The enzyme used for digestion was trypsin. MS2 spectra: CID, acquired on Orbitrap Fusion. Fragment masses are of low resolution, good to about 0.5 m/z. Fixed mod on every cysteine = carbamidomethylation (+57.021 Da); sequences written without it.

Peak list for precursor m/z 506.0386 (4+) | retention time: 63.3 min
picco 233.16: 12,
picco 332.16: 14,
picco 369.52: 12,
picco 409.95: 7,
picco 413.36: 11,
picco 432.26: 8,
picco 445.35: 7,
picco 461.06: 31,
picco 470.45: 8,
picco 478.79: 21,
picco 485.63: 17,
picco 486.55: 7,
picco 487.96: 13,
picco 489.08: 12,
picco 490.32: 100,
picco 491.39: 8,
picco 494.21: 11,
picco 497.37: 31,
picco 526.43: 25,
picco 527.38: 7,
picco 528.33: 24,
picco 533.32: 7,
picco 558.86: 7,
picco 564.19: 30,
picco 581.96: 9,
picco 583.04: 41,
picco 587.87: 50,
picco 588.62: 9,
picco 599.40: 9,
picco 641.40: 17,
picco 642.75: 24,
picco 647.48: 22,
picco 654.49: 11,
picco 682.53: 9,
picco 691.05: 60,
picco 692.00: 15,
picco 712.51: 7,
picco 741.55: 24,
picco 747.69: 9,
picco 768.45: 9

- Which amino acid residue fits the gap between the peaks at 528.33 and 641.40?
  A difference of 113.07 is observed; it matches leucine or isoleucine (L/I), residue mass 113.08.

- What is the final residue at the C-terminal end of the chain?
  Lysine (K).

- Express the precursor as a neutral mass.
  It is 2020.125 Da, since (m/z − 1.00728) × 4 gives that value.

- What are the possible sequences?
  {"M(ox)IAPVLSEIAKDYEGKLK": "99%"}

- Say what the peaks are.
  y12++ 691.05 | y16+++ 587.87 | y10++ 583.04 | y12+++ 461.06 | y15+++ 564.19 | y9++ 526.43 | b12++ 642.75 | b5 528.33 | y11++ 647.48 | b6 641.40 | b3 332.16 | y6++ 369.52 | a2 233.16 | y13++ 747.69 | y11+++ 432.26 | y4 445.35

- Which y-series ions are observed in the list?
  y4, y6, y9, y10, y11, y12, y13, y15 and y16.

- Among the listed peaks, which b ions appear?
  b3, b5, b6 and b12.

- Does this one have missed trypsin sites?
  2 found, after K11 and K16.

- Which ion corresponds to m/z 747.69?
  m/z 747.69 is identified as y13++, representing the last 13 residues (LSEIAKDYEGKLK), charge 2+.